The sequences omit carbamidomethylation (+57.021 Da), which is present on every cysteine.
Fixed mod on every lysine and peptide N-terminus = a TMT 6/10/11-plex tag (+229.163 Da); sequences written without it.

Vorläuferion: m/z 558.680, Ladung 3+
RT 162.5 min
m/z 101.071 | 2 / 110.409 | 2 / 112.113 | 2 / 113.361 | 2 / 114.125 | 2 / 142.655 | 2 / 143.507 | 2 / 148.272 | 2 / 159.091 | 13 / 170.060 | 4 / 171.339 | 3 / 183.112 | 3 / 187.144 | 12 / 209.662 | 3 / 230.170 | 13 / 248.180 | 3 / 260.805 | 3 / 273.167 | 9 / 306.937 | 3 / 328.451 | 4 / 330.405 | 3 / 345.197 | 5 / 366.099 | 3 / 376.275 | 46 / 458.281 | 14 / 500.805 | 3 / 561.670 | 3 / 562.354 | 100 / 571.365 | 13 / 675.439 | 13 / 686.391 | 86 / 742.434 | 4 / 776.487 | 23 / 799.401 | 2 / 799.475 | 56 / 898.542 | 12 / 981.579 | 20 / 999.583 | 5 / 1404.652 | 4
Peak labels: {"376.275": "y1 +K", "562.354": "y2 +W", "675.439": "y3 +L", "776.487": "y4 +T", "345.197": "b1 +D", "458.281": "b2 +L", "571.365": "b3 +I", "686.391": "b4 +D", "799.475": "b5 +L", "898.542": "b6 +V", "999.583": "b7 +T", "273.167": "y2-NH3^2+", "981.579": "b7-H2O", "159.091": "Imm-W", "230.170": "tag ion"}
Rank 1: DLIDLVTLWK
P(correct): 99%
Chemical formula: C74[13C]8H134N14[15N]2O20
Calculated mass: 1673.0169 Da
Explained intensity: 85%
Measured neutral mass: 1673.018 Da
Residues whose order the peaks leave open: none

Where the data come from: The sample was taken from Felis catus. The study profiles metabolic reprogramming in the kidneys of domestic cats with spontaneous chronic kidney disease, comparing healthy controls, early-stage (IRIS 1/2) and late-stage (IRIS 3/4) CKD. Renal cortex and medulla proteomes were measured with TMT 6-plex multiplexing, with pooled reference channels in every set, alongside serum metabolomics and tissue RNA-seq. The sample: material: kidney medulla. The digestion used trypsin. The spectra were recorded on Orbitrap Fusion Lumos.